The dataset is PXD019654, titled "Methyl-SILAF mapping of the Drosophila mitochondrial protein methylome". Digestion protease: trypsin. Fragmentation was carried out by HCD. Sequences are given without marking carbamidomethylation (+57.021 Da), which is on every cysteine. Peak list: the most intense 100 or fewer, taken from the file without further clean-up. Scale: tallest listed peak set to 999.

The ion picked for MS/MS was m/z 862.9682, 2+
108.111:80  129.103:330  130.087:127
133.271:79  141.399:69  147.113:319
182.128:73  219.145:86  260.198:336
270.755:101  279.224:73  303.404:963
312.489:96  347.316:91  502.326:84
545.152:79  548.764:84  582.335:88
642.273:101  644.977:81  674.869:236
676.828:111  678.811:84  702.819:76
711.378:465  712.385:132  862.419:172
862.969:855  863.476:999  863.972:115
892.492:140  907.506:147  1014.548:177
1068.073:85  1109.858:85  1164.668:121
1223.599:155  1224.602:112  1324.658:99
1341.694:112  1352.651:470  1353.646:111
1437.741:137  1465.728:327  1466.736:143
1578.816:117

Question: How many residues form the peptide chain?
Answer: The peptide has 15 residues.

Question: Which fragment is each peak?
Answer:
147.11  y1 +K
260.20  y2 +I
502.33  y4 +EI
1014.55  y9
1341.69  y12 +PTE
582.34  b5
711.38  b6 +E
907.51  b8 +PV
1223.60  b11 +SND
1352.65  b12 +E
676.83  b12 2+
1465.73  b13 +I
1578.82  b14 +I
129.10  y1-H2O
130.09  y1-NH3
1324.66  y12-NH3
1437.74  y13-H2O
862.97  parent 2+
642.27  internal PVSNDE
712.39  b6 isotope
863.48  parent 2+ isotope
863.97  parent 2+ 2nd isotope
1224.60  b11 isotope
1353.65  b12 isotope
1466.74  b13 isotope

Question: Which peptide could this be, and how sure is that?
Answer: {"IRNPTEPVSNDEIIK": "secure"}

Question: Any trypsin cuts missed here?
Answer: It contains 1, located after R2.

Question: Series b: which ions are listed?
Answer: b5, b6, b8, b11, b12, b13 and b14.

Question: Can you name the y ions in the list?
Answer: y1, y2, y4, y9 and y12.

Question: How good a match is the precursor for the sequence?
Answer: Calculation gives m/z 862.9625, hence an error of +6.6 ppm.